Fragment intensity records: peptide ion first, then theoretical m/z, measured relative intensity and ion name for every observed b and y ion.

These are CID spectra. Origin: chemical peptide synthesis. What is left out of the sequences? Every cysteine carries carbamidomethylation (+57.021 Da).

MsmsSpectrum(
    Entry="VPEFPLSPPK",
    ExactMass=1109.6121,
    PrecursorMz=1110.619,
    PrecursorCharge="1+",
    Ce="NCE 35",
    moz=[326.171, 341.218, 428.250, 473.239, 541.334, 570.292, 638.387, 683.376, 770.408, 785.456, 867.461, 914.498, 964.514, 1011.551],
    i=[2, 39, 18, 14, 5, 9, 75, 15, 55, 100, 8, 19, 4, 17],
    ann=["b3", "y3", "y4", "b4", "y5", "b5", "y6", "b6", "b7", "y7", "b8", "y8", "b9", "y9"]
)

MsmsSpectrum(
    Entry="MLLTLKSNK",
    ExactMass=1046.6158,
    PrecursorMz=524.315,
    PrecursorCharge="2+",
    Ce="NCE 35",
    moz=[238.645, 245.132, 261.156, 295.187, 345.711, 348.188, 350.725, 358.216, 394.241, 402.253, 451.262, 459.264, 476.283, 572.348, 589.367, 690.414, 700.443, 787.475, 803.499, 901.518, 916.583],
    i=[21, 49, 18, 9, 8, 15, 4, 31, 13, 61, 9, 75, 40, 25, 47, 93, 10, 22, 100, 22, 11],
    ann=["y4(2+)", "b2", "y2", "y5(2+)", "y6(2+)", "y3", "b6(2+)", "b3", "b7(2+)", "y7(2+)", "b8(2+)", "b4", "y4", "b5", "y5", "y6", "b6", "b7", "y7", "b8", "y8"]
)

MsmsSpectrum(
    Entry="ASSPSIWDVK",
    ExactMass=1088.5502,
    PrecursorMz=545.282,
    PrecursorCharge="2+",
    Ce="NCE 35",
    moz=[246.108, 361.208, 466.248, 509.764, 844.384, 931.488, 943.452],
    i=[20, 10, 100, 5, 70, 30, 5],
    ann=["b3", "y3", "y8(2+)", "y9(2+)", "b8", "y8", "b9"]
)

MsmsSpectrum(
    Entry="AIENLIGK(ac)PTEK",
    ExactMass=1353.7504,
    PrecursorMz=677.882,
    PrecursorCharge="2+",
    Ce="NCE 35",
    moz=[314.171, 428.214, 464.279, 474.256, 521.301, 540.308, 541.298, 585.822, 604.830, 642.364, 644.361, 654.382, 701.383, 711.404, 814.467, 881.509, 927.551, 1041.594, 1079.609, 1170.636, 1208.652],
    i=[2, 4, 4, 100, 2, 6, 34, 13, 1, 1, 17, 47, 95, 4, 54, 61, 5, 7, 4, 3, 6],
    ann=["b3", "b4", "y8(2+)", "y4", "y9(2+)", "b10(2+)", "b5", "y10(2+)", "b11(2+)", "y11(2+)", "y5", "b6", "y6", "b7", "y7", "b8", "y8", "y9", "b10", "y10", "b11"]
)

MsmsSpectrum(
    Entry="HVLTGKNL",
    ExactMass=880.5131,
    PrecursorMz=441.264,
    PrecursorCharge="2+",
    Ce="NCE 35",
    moz=[237.135, 246.145, 318.695, 350.219, 374.240, 375.716, 431.261, 451.266, 508.288, 532.309, 636.383, 645.393, 744.461, 750.426],
    i=[79, 17, 8, 10, 2, 14, 7, 4, 9, 15, 55, 100, 15, 2],
    ann=["b2", "y2", "b6(2+)", "b3", "y3", "b7(2+)", "y4", "b4", "b5", "y5", "b6", "y6", "y7", "b7"]
)

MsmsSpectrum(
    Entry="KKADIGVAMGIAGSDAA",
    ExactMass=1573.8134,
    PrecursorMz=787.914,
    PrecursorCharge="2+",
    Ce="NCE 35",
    moz=[276.119, 328.234, 363.151, 392.240, 420.173, 443.261, 457.760, 486.271, 491.210, 542.813, 556.345, 578.331, 604.294, 606.842, 613.367, 650.358, 661.315, 707.872, 712.435, 723.867, 743.390, 863.393, 914.513, 962.461, 971.534, 1019.483, 1084.618, 1132.567, 1155.655, 1212.677, 1299.709, 1318.631, 1446.726],
    i=[1, 4, 2, 3, 3, 14, 5, 5, 20, 5, 20, 7, 6, 11, 13, 13, 13, 83, 63, 16, 100, 33, 38, 4, 12, 12, 48, 10, 23, 4, 2, 4, 5],
    ann=["y3", "b3", "y4", "b8(2+)", "y5", "b4", "b9(2+)", "b10(2+)", "y6", "b11(2+)", "b5", "b12(2+)", "y7", "b13(2+)", "b6", "b14(2+)", "y8", "b15(2+)", "b7", "y16(2+)", "b16(2+)", "y10", "b9", "y11", "b10", "y12", "b11", "y13", "b12", "b13", "b14", "y15", "y16"]
)

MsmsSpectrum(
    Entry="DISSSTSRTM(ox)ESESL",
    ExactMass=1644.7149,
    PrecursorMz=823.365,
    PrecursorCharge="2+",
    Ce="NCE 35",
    moz=[316.150, 348.177, 403.182, 435.209, 490.214, 528.237, 564.251, 591.262, 606.264, 622.277, 649.780, 665.793, 678.294, 709.309, 711.287, 714.301, 757.817, 765.851, 812.334, 834.395, 935.443, 968.435, 1055.467, 1082.478, 1156.515, 1211.521, 1243.547, 1298.553, 1330.579, 1417.611, 1427.595],
    i=[3, 3, 1, 6, 1, 2, 9, 7, 6, 2, 7, 10, 4, 46, 11, 66, 100, 4, 15, 31, 16, 8, 15, 24, 10, 40, 8, 16, 5, 4, 25],
    ann=["b3", "y3", "b4", "y4", "b5", "y9(2+)", "y5", "b6", "b11(2+)", "y11(2+)", "b12(2+)", "y12(2+)", "b7", "y13(2+)", "y6", "b13(2+)", "b14(2+)", "y14(2+)", "y7", "b8", "b9", "y8", "y9", "b10", "y10", "b11", "y11", "b12", "y12", "y13", "b13"]
)

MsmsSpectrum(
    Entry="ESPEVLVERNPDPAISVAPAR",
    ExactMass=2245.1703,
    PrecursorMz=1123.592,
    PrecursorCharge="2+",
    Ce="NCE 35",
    moz=[682.376, 823.923, 881.520, 883.441, 902.507, 1015.555, 1036.537, 1039.542, 1059.071, 1093.600, 1153.585, 1207.643, 1250.638, 1365.664, 1903.976],
    i=[3, 2, 100, 1, 4, 2, 2, 2, 10, 5, 2, 2, 2, 82, 1],
    ann=["y13(2+)", "b15(2+)", "y9", "b8", "y17(2+)", "y19(2+)", "b20(2+)", "b9", "y20(2+)", "y11", "b10", "y12", "b11", "b12", "b18"]
)

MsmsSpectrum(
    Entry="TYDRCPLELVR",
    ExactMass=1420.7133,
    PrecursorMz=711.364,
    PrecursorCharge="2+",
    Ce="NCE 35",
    moz=[274.187, 380.145, 387.271, 443.744, 453.711, 516.314, 518.232, 521.795, 536.246, 574.774, 579.308, 624.308, 629.398, 660.840, 696.277, 726.451, 886.482, 906.414, 1035.456, 1148.541, 1157.609, 1247.609],
    i=[1, 6, 16, 3, 2, 3, 3, 100, 8, 7, 35, 2, 3, 3, 6, 19, 21, 5, 27, 8, 1, 16],
    ann=["y2", "b3", "y3", "y7(2+)", "b7(2+)", "y4", "b8(2+)", "y8(2+)", "b4", "b9(2+)", "y9(2+)", "b10(2+)", "y5", "y10(2+)", "b5", "y6", "y7", "b7", "b8", "b9", "y9", "b10"]
)

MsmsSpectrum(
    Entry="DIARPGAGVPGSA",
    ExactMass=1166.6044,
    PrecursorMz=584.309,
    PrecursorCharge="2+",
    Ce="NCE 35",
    moz=[331.161, 419.233, 456.257, 467.759, 470.254, 487.251, 496.270, 526.796, 539.786, 553.309, 681.368, 712.362, 837.458, 868.464, 939.501],
    i=[64, 2, 12, 1, 3, 1, 1, 3, 15, 3, 2, 11, 100, 3, 2],
    ann=["y4", "b9(2+)", "b4", "b10(2+)", "y11(2+)", "y6", "b11(2+)", "y12(2+)", "b12(2+)", "b5", "b7", "y9", "b9", "y10", "y11"]
)

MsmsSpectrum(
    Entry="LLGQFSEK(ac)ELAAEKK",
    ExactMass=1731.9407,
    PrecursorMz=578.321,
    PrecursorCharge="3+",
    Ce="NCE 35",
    moz=[227.175, 661.354, 725.383, 753.894, 810.436],
    i=[5, 6, 2, 100, 10],
    ann=["b2", "y11(2+)", "y12(2+)", "y13(2+)", "y14(2+)"]
)

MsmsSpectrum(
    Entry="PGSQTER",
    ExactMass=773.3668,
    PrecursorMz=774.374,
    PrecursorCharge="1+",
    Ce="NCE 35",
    moz=[242.114, 304.162, 370.172, 405.209, 471.220, 533.268, 600.262, 620.300, 677.321],
    i=[9, 15, 77, 12, 21, 20, 100, 38, 22],
    ann=["b3", "y2", "b4", "y3", "b5", "y4", "b6", "y5", "y6"]
)